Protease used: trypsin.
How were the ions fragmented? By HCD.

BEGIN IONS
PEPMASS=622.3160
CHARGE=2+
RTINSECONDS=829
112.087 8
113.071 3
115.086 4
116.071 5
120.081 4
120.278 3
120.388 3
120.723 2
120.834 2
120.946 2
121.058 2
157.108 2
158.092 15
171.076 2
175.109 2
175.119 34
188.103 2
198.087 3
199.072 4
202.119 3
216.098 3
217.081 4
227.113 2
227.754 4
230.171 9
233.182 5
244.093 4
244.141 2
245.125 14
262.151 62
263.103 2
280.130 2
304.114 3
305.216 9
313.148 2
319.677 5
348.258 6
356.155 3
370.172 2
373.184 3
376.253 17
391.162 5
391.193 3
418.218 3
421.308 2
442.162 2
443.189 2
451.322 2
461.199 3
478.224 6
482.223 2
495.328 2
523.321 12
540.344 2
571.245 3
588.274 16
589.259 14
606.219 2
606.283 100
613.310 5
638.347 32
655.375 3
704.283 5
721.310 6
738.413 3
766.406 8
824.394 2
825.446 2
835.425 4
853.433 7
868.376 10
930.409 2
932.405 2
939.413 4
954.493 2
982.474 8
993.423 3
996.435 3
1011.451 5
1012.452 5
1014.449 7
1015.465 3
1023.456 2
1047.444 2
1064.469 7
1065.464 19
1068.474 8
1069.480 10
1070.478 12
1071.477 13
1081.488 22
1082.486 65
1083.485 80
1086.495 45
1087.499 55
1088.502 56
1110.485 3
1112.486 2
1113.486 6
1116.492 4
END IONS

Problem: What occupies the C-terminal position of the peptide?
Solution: R, arginine.

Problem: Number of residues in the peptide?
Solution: It has 8 residues.

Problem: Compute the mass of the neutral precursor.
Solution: In daltons, 1242.617, from (m/z − 1.00728) × 2.

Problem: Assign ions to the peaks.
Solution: immonium R-NH3 = 112.09, immonium F = 120.08, y1-H2O+ = 157.11, y1-NH3+ = 158.09, y1+ = 175.12, int QS-CO = 188.10, int QS-H2O = 198.09, int SE-H2O = 199.07, int QS = 216.10, int SE = 217.08, int DQ = 244.09, y2-H2O+ = 244.14, y2-NH3+ = 245.13, y2+ = 262.15, int FD = 263.10, int SES = 304.11, cleaved tag = 305.22, a1+ = 348.26, y3-H2O+ = 373.18, b1+ = 376.25, int FDQ = 391.16, y3+ = 391.19, y4-NH3+ = 461.20, y4+ = 478.22, a2+ = 495.33, b2+ = 523.32, y5-H2O+ = 588.27, y5-NH3+ = 589.26, y5+ = 606.28, precursor-H2O++ = 613.31, b3+ = 638.35, y6-NH3+ = 704.28, y6+ = 721.31, a4+ = 738.41, b4+ = 766.41, a5+ = 825.45, b5-H2O+ = 835.43, b5+ = 853.43, y7+ = 868.38, b6+ = 982.47

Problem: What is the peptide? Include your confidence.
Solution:
  (tmtpro)-AFDQSESR (99%)